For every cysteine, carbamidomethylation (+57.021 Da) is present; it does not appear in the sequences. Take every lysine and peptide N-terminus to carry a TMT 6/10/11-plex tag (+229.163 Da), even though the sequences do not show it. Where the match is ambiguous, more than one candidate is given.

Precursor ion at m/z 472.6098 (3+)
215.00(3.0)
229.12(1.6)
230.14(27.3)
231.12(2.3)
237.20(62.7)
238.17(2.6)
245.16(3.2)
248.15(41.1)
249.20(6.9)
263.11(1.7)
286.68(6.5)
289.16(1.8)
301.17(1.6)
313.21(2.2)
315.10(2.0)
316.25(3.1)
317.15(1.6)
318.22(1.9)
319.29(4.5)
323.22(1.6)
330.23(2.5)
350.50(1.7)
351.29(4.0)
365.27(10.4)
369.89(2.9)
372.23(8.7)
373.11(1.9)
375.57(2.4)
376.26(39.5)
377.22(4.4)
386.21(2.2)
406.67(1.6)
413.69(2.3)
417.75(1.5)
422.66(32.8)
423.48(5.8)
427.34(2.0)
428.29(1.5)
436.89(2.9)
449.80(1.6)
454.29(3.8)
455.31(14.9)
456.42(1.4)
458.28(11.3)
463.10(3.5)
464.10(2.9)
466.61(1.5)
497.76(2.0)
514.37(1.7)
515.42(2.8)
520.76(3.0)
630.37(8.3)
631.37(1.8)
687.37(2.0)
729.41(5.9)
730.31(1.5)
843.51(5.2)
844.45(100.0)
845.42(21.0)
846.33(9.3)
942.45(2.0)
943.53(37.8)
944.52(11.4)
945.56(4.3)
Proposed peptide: GEVDVDVPK
Confidence: 0.75
Not ruled out: VEGDVDVPK (0.15)
Neutral mass: 1414.808 Da
Fragment matches (first sequence): {"237.20": "y2^2+", "286.68": "y3^2+", "365.27": "b5^2+", "376.26": "y1", "377.22": "y1 iso1", "413.69": "b6-H2O^2+", "422.66": "b6^2+", "455.31": "y2-H2O", "456.42": "y2-H2O iso1", "515.42": "b3", "520.76": "b8^2+", "630.37": "b4", "631.37": "b4 iso1", "729.41": "b5", "730.31": "b5 iso1", "844.45": "b6", "845.42": "b6 iso1", "943.53": "b7", "944.52": "b7 iso1"}

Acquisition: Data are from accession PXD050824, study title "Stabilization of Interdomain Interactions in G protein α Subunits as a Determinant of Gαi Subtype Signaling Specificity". The biological material was derived from Homo sapiens. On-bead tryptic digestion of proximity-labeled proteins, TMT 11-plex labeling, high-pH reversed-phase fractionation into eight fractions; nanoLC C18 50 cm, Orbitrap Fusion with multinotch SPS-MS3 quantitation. Protease for the digest: trypsin. Mass spectrometer: Orbitrap Fusion. Fragmentation method: CID. The fragment scans are low resolution (about ±0.5 m/z).